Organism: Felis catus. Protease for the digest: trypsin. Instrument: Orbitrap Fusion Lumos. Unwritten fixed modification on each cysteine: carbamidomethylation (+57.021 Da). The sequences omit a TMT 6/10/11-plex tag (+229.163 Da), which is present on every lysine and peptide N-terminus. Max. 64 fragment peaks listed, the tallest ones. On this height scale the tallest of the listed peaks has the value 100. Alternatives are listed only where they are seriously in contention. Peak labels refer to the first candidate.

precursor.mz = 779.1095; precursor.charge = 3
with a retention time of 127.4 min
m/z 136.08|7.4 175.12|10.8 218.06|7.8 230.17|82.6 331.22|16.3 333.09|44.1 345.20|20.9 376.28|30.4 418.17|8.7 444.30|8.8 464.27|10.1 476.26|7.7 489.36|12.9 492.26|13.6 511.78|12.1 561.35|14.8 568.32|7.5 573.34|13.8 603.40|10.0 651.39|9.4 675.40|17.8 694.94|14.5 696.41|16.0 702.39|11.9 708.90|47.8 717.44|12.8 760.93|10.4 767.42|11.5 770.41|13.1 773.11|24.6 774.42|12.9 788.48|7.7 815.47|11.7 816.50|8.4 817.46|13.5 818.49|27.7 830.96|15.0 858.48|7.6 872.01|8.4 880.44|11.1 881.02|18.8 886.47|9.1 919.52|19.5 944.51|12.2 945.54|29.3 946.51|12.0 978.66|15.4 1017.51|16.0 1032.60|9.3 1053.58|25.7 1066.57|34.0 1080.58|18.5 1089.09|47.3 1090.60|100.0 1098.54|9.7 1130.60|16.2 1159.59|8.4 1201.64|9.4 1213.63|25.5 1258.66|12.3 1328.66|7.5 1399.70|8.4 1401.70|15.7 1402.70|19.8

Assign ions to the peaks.
376.28 (y(1)), 561.35 (y(3)), 675.40 (y(4)), 788.48 (y(5)), 919.52 (y(6)), 696.41 (y(8)^2), 760.93 (y(9)^2), 817.46 (y(10)^2), 946.51 (y(12)^2), 331.22 (b(1)), 444.30 (b(2)), 573.34 (b(3)), 702.39 (b(4)), 815.47 (b(5)), 944.51 (b(6)), 651.39 (b(7)^2), 708.90 (b(8)^2), 774.42 (b(9)^2), 830.96 (b(10)^2), 1017.51 (y(7)-NH3), 773.11 (parent-H2O^3), 230.17 (cleaved tag)

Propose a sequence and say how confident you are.
TIEELEKDMLNGQK (prob. 99%)